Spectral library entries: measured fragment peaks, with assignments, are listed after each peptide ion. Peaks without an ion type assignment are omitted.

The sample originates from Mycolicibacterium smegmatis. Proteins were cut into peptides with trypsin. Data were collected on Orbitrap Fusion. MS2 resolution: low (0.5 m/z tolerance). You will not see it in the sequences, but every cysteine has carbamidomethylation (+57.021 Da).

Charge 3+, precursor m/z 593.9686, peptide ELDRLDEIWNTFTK
159.15|100 = imm(W)
853.44|89 = b7-H2O
871.45|79 = b7
796.43|73 = y6
610.40|66 = y5
724.40|63 = b6-H2O
496.34|63 = y4
147.07|34 = y1
854.44|34 = b7-H2O iso1
395.22|31 = y3
797.42|31 = y6 iso1
585.87|30 = b9^2+
248.28|28 = y2
872.39|25 = b7 iso1
129.15|24 = y1-H2O
742.36|23 = b6
966.54|21 = b8-H2O
497.34|20 = y4 iso1
611.40|19 = y5 iso1
215.21|18 = a2
725.44|17 = b6-H2O iso1
984.57|16 = b8
609.33|15 = b5-H2O
967.56|14 = b8-H2O iso1
514.37|14 = b4
120.21|11 = imm(F)
How sure: confident

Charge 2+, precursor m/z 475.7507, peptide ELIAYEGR
595.31|100 = y5
215.20|99 = a2
524.29|50 = y4
708.43|49 = y6
232.16|42 = y2
175.19|31 = y1
243.12|29 = b2
225.12|27 = b2-H2O
596.34|23 = y5 iso1
361.22|20 = y3
136.13|19 = imm(Y)
157.05|16 = y1-H2O
709.40|10 = y6 iso1
338.24|10 = b3-H2O
525.32|7 = y4 iso1
590.39|7 = b5
How sure: confident

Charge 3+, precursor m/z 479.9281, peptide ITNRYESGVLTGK
663.03|100 = y12^2+
305.20|91 = y3
204.19|87 = y2
129.18|83 = y1-H2O
147.06|68 = y1
612.53|54 = y11^2+
187.16|45 = a2
1020.59|34 = b9
186.14|32 = y2-H2O
418.24|30 = y4
136.09|24 = imm(Y)
1021.53|20 = b9 iso1
287.17|19 = y3-H2O
574.27|16 = y6
197.11|13 = b2-H2O
661.46|13 = y7
215.10|13 = b2
How sure: confident